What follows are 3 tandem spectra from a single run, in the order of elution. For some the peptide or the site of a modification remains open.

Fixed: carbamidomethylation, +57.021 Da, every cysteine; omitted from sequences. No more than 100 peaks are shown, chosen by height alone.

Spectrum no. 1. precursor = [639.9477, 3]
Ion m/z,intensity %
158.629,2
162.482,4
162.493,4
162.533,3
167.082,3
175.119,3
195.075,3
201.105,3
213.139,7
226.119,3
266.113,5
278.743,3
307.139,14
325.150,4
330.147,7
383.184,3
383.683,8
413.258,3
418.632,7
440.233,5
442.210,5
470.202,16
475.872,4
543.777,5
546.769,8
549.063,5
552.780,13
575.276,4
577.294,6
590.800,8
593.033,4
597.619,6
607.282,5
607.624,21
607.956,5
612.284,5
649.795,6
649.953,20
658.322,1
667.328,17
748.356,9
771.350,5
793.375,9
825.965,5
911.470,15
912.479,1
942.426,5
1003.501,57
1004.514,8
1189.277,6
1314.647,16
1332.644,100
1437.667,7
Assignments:
175.12  y1+
325.15  b4-H3PO4+
330.15  int. PMT
440.23  y3+
543.78  y9-H2O++
552.78  y9++
577.29  y4+
607.28  precursor-H3PO4+++
658.32  y11-NH3++
748.36  y12++
793.38  y6+
1003.50  y8+
1314.65  y11-H2O+
1332.64  y11+
Plausible peptides:
#1 SS(ph)PAYPMTPLSEHHQR (70%)
#2 S(ph)SPAYPMTPLSEHHQR (30%)
Too few site-determining ions to place the modification firmly.

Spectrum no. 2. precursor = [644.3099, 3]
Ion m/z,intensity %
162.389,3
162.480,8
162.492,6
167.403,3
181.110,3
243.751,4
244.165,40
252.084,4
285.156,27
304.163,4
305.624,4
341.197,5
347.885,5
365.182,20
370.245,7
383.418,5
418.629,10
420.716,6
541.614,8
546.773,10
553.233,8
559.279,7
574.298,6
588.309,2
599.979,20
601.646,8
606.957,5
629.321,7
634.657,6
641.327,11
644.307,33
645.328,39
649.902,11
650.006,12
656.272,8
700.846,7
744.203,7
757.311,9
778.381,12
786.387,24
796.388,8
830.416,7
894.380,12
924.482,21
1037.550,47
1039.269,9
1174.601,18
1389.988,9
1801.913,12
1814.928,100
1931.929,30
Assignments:
244.17  y2+
285.16  b3+
629.32  b11-H2O++
644.31  precursor+++
656.27  y6+
757.31  y7+
796.39  y8-H3PO4+
894.38  y8+
924.48  b8+
1037.55  b9+
1174.60  b10+
Plausible peptides:
#1 LGNLQHNFIHTTGSS(ph)PK (70%)
#2 LGNLQHNFIHTTGS(ph)SPK (10%)
#3 LGNLQHNFIHTT(ph)GSSPK (5%)
Too few site-determining ions to place the modification firmly.

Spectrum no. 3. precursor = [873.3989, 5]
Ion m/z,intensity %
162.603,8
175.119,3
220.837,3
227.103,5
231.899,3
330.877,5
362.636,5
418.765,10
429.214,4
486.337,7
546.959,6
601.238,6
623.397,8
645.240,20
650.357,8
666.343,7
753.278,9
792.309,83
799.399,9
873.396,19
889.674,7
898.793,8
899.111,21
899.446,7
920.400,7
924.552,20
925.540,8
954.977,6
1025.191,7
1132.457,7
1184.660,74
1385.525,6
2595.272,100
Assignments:
175.12  y1+
227.10  int. PE
486.34  y4+
623.40  y5+
645.24  b5+
753.28  b12-NH3++
792.31  b6+
873.40  precursor^5
898.79  y23+++
924.55  y8+
954.98  y16++
1132.46  b9+
1184.66  y10+
2595.27  y22+
Plausible peptides:
#1 RTSGY(ph)FPENCETFVAEGDWKEHDIETPYGMLHVVIR (40%)
#2 RTS(ph)GYFPENCETFVAEGDWKEHDIETPYGMLHVVIR (30%)
#3 RT(ph)SGYFPENCETFVAEGDWKEHDIETPYGMLHVVIR (15%)
Too few site-determining ions to place the modification firmly.

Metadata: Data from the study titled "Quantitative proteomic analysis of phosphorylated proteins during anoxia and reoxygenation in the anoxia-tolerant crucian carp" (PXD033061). The analysed material came from Carassius carassius. Conditions of this sample: material: brain; extract: phosphopeptides (TiO2 enrichment). Digestion: trypsin. Spectra were acquired on Q Exactive.